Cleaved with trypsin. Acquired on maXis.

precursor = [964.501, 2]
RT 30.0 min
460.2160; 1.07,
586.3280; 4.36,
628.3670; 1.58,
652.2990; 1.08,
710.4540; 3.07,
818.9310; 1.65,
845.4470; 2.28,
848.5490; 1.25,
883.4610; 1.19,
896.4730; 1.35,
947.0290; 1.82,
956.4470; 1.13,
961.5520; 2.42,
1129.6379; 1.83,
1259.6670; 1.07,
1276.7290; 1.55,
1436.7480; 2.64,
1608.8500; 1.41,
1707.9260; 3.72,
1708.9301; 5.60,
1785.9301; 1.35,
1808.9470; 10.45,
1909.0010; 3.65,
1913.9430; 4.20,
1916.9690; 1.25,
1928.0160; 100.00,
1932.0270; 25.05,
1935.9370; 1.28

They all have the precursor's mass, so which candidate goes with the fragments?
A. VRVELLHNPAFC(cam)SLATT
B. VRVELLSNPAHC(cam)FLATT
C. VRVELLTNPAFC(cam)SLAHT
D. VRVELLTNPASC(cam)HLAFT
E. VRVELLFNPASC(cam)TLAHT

VRVELLHNPAFC(cam)SLATT, choice A.

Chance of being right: 90%
Explained peaks: 652.2990 (y_6), 710.4540 (b_6), 818.9310 (b_14^2), 845.4470 (b_15-H2O^2), 896.4730 (b_16-NH3^2), 961.5520 (b_8), 1129.6379 (b_10), 1259.6670 (b_11-NH3), 1276.7290 (b_11), 1436.7480 (b_12), 1707.9260 (b_15), 1708.9301 (b_15+i), 1808.9470 (b_16), 1928.0160 (parent)